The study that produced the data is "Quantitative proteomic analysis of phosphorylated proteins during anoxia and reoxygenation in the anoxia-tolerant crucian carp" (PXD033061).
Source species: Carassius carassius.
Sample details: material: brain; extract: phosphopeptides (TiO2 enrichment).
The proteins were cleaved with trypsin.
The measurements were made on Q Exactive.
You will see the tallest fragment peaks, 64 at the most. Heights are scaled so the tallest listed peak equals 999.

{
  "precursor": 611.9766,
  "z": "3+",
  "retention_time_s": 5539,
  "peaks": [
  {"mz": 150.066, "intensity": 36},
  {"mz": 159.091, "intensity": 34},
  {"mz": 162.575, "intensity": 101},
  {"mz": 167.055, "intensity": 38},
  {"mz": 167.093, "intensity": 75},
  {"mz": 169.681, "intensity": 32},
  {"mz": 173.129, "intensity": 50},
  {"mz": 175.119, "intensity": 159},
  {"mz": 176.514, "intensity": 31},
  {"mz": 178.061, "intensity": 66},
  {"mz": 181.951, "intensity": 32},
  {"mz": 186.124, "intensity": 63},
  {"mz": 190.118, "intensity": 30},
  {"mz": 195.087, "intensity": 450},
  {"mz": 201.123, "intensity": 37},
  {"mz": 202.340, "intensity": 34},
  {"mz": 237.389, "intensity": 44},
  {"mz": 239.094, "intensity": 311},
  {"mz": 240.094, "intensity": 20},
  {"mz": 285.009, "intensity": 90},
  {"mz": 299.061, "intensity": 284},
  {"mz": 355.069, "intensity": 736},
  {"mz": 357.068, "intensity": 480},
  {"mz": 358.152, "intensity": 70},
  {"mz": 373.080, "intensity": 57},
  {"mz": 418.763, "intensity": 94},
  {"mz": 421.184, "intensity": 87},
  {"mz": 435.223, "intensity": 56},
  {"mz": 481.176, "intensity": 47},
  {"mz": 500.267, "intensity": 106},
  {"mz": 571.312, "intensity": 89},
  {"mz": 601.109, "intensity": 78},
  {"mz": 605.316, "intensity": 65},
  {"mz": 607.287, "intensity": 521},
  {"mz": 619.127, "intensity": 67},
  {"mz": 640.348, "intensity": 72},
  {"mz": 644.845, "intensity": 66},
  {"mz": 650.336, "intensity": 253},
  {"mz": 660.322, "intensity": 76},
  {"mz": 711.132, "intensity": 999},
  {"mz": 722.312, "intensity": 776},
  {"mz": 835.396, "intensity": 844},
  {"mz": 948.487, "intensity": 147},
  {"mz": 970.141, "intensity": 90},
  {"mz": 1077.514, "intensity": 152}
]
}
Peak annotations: 175.119 is y1 +R; 421.184 is y3 +MD; 607.287 is y5 +SV; 722.312 is y6 +D; 835.396 is y7 +I; 948.487 is y8 +I; 1077.514 is y9 +E; 195.087 is b2 +GH; 358.152 is b3 +Y; 500.267 is b9 2+; 605.316 is b11-H2O 2+; 167.093 is a2; 186.124 is GK internal; 435.223 is YTIG internal
Leading candidate: GHYTIGKEIIDSVMDR
Match probability: 99%
Alternative assignments: none in contention
Theoretical neutral mass: 1832.9091 Da
Cleavages seen: 9 of 15
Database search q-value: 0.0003
Protein: Tubulin alpha chain (LOC113095990, A0A6P6P896)
Protein positions: 106-121
Observed mass: 1832.908 Da
Stretches of unproven order: G1-H2, T4-K7, S12-V13, M14-D15